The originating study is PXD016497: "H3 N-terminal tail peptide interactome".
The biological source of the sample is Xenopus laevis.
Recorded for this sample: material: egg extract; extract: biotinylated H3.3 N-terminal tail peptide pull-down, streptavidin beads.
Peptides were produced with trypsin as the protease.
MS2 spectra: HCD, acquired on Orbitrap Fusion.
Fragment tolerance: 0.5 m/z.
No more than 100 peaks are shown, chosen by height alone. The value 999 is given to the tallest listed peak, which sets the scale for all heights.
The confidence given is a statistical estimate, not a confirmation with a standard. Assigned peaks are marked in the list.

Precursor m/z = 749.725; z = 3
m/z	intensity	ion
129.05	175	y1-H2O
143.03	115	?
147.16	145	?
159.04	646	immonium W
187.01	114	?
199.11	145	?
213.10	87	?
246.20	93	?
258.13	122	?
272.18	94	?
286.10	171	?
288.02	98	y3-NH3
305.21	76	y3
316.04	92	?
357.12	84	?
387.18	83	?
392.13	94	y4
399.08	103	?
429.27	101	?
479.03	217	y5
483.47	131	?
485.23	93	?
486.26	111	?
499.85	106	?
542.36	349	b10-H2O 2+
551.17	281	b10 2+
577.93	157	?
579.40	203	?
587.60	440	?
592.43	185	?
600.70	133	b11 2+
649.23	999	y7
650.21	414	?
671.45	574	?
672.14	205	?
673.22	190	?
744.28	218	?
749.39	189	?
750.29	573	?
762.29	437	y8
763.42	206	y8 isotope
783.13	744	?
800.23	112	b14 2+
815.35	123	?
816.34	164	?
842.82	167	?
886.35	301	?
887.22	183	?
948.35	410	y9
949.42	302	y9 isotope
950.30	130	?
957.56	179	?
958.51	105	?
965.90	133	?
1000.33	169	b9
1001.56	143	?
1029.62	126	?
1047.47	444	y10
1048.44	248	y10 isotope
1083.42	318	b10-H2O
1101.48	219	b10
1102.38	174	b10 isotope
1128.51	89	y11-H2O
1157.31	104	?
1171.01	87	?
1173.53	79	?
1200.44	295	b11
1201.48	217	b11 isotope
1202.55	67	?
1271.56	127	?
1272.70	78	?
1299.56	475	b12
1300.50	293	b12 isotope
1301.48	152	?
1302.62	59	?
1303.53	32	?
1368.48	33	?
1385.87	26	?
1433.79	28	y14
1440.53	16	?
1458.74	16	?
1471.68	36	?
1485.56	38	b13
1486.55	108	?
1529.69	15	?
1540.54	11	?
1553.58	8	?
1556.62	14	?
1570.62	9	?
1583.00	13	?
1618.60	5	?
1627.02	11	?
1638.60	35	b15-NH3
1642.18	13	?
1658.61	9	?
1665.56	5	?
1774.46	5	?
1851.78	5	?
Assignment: LRTEEQGADTVVWLGISSSAK - 0.99
Modifications: none | Molecular formula: C97H159N27O34 | Backbone bonds with an ion: 10 of 20 | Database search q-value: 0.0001